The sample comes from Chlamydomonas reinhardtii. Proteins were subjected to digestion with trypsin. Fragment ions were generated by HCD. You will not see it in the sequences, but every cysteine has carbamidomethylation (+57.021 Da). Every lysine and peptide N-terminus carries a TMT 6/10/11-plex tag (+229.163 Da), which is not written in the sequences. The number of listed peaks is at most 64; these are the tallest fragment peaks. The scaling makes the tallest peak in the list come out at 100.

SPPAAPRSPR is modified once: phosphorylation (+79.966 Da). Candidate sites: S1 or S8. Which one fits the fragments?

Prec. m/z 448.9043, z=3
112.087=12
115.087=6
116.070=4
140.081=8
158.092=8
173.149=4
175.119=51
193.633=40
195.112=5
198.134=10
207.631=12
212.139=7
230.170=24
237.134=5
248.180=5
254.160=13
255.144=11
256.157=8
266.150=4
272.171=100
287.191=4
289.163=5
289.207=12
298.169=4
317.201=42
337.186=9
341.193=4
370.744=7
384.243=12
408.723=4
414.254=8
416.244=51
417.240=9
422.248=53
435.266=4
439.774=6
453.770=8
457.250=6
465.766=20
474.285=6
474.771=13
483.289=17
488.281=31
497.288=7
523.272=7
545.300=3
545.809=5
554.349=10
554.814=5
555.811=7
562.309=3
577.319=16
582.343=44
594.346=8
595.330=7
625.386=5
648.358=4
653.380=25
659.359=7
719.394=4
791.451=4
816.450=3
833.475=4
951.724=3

The position is S8, as in SPPAAPRS(+79.97)PR. Modification at S8 explains b1 at 317.201, b4 at 582.343 and b5 at 653.380; modification at S1 does not.

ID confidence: 99%
Marked peaks: y1 = 175.119, y2 = 272.171, b1 = 317.201, b2 = 414.254, b4 = 582.343, b5 = 653.380, b7^2 = 453.770, y1-NH3 = 158.092, y2-H2O = 254.160, y2-NH3 = 255.144, y3-H3PO4 = 341.193, y4-H3PO4 = 497.288, y5-H3PO4 = 594.346, y8-H3PO4 = 833.475, y8-H3PO4^2 = 417.240, y9-H3PO4^2 = 465.766, b8-H3PO4^2 = 488.281, a1 = 289.207, a4 = 554.349, a5 = 625.386, precursor-H3PO4^3 = 416.244, int(PP) = 195.112, int(PPA) = 266.150, int(PPAA) = 337.186, imm. R-NH3 = 112.087, cleaved tag = 230.170